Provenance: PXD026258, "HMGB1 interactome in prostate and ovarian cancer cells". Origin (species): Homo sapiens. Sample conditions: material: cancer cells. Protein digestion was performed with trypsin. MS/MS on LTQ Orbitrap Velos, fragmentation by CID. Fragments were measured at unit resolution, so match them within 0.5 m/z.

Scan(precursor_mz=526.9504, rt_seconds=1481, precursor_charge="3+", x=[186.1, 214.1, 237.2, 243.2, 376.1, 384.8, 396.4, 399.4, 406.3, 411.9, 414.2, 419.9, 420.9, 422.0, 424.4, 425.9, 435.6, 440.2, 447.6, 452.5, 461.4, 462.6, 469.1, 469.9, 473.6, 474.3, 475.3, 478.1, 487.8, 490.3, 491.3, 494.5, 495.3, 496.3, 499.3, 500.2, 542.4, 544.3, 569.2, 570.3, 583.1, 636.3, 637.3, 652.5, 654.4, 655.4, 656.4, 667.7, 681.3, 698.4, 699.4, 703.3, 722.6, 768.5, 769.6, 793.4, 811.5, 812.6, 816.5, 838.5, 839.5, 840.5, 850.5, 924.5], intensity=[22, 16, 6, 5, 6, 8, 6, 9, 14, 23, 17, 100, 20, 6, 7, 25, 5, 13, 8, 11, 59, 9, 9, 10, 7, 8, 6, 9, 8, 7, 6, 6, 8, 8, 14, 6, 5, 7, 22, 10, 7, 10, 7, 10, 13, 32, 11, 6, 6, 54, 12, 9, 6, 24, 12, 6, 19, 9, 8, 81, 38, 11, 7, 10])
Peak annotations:
- y3, 440.2
- y4, 569.2
- y5, 698.4
- y6, 811.5
- y6^2+, 406.3
- y7, 924.5
- y7^2+, 462.6
- b3, 414.2
- b5, 655.4
- b6, 768.5
- b6^2+, 384.8
- y5-NH3, 681.3
- y6-H2O, 793.4
- b5 13C, 656.4
- y5 13C, 699.4
- b6 13C, 769.6
- y6 13C, 812.6
Putative IDs: {"REQLQLLEEQHR": "99%"}
Modified residues: none | Formula: C66H111N23O22 | Theoretical neutral mass: 1577.8274 Da | Share of listed intensity explained: 29% | Source protein: Plectin (PLEC, Q15149) | Location: 2732-2743 | Taxon: Homo sapiens | Neutral mass: 1577.829 Da | Peptide ends: one end was not made by the enzyme | Order not shown by the fragments: R1-Q3, L4-Q5, Q10-R12